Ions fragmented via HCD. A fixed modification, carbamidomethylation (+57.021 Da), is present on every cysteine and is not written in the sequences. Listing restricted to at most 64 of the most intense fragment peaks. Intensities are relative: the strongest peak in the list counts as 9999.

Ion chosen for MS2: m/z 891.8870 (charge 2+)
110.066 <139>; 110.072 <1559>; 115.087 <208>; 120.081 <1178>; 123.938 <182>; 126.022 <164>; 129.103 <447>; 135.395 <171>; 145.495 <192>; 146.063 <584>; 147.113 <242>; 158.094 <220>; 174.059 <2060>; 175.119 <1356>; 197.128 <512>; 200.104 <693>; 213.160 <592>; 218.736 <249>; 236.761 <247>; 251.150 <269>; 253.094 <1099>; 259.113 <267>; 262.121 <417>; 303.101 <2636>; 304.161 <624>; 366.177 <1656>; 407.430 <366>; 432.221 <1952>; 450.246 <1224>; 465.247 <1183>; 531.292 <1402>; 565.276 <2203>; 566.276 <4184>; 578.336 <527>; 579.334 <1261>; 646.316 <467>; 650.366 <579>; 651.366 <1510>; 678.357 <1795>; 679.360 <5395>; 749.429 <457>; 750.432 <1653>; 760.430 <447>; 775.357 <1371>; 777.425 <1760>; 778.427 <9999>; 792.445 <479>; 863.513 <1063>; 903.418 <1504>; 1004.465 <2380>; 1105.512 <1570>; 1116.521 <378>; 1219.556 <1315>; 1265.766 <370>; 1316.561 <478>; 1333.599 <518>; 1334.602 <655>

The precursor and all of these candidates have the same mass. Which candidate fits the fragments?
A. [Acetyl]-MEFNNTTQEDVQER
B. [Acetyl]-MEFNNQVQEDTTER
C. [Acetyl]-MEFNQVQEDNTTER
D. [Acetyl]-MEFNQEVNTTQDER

A. Ion matches (b and y): 13 for A, 7 for B, 6 for C and 6 for D.

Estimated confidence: confident
Fragment matches:
175.12,y1
304.16,y2
432.22,y3
531.29,y4
646.32,y5
775.36,y6
903.42,y7
1004.47,y8
1105.51,y9
1219.56,y10
1333.60,y11
174.06,b1
303.10,b2
158.09,y1-NH3
1316.56,y11-NH3
146.06,a1
120.08,immonium F
1334.60,y11 M+1